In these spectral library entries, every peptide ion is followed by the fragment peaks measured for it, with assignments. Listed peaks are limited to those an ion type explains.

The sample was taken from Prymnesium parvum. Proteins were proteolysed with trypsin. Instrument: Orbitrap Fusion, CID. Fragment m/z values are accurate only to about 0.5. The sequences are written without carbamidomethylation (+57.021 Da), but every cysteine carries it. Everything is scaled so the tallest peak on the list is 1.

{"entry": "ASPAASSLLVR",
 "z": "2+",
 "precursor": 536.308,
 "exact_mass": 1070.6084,
 "peaks": [[457.30, 1.000, "y9^2"], [527.25, 0.594, "precursor-H2O^2"], [398.20, 0.134, "b5"], [674.45, 0.108, "y6"], [175.16, 0.108, "y1"], [274.15, 0.108, "y2"], [897.51, 0.087, "b10"], [327.20, 0.072, "b4"], [387.32, 0.063, "y3"]]}
Probability correct: 99%